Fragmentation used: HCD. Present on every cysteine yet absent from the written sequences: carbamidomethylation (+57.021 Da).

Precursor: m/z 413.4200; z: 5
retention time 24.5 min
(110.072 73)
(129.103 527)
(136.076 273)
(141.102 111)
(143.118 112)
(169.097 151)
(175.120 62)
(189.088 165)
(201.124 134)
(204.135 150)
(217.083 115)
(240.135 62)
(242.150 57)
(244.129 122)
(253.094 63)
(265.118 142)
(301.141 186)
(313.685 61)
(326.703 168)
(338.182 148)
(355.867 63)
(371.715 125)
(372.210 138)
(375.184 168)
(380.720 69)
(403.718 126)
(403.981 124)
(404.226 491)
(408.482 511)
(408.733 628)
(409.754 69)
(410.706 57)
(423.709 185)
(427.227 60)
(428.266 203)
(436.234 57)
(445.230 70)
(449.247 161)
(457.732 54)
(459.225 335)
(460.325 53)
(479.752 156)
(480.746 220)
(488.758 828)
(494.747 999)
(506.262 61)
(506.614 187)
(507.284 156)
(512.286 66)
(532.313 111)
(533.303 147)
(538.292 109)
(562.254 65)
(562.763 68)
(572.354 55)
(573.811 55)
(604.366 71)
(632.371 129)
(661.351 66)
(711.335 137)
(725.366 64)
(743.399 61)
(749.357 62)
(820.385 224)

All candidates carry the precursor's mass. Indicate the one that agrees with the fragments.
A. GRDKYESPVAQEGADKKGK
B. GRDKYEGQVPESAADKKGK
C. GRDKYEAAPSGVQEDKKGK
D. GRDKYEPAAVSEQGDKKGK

Candidate D. Ion matches (b and y): 4 for A, 4 for B, 8 for C and 12 for D.

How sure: 90%
Peak annotations: {"y1-18": 129.103, "imm(Y)": 136.076, "y2": 204.135, "internal-PAA": 240.135, "internal-AAV": 242.150, "y7-18(2+)": 371.715, "y7-17(2+)": 372.210, "b6(2+)": 375.184, "y7(2+)": 380.720, "b7(2+)": 423.709, "y8-18(2+)": 436.234, "b8(2+)": 459.225, "y4": 460.325, "y9-18(2+)": 479.752, "y9(2+)": 488.758, "b9(2+)": 494.747, "y10(2+)": 538.292, "y11(2+)": 573.811, "y6": 632.371, "y7-17": 743.399, "b6": 749.357}